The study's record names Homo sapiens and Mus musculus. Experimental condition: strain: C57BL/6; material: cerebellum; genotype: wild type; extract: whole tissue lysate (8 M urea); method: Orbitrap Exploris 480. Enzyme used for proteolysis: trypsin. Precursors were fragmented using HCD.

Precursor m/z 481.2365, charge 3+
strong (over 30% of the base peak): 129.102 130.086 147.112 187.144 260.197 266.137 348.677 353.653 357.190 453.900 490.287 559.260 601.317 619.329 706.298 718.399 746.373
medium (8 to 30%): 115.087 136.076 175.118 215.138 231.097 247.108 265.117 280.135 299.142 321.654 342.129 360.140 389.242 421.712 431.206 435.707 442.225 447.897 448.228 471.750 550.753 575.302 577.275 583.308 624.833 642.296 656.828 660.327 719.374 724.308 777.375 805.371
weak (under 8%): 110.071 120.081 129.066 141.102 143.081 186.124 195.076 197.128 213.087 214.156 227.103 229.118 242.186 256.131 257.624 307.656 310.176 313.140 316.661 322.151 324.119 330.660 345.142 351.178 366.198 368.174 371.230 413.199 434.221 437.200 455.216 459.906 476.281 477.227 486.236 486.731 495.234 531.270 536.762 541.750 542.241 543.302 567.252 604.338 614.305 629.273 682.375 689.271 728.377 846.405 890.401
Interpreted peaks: 147.112 y1 +K | 260.197 y2 +L | 389.242 y3 +E | 490.287 y4 +T | 619.329 y5 +E | 718.399 y6 +V | 575.302 y9++ +RQM[Oxidation] | 656.828 y10++ +Y | 577.275 b4 | 724.308 b5 +M[Oxidation] | 129.102 y1-H2O | 130.086 y1-NH3 | 242.186 y2-H2O | 371.230 y3-H2O | 601.317 y5-H2O | 543.302 y9-CH4SO++ | 624.833 y10-CH4SO++ | 431.206 b3-H2O | 559.260 b4-H2O | 280.135 b4-H2O++ | 706.298 b5-H2O | 353.653 b5-H2O++ | 805.371 b6-H2O | 265.117 a2 | 459.906 prec-CH4SO+++ | 213.087 int ET-H2O | 229.118 int VE | 231.097 int ET | 342.129 int ETE-H2O | 360.140 int ETE | 448.228 int YRQ | 531.270 int RQM[Oxidation]V | 136.076 immonium Y
Interpretation: EYRQM[Oxidation]VETELK (0.99)
Modifications: oxidation on M5; Formula: C61H100N16O22S; Monoisotopic mass: 1440.6919 Da; Share of listed intensity explained: 52%; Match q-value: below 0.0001; Observed mass: 1440.688 Da; Residues whose order the peaks leave open: R3-Q4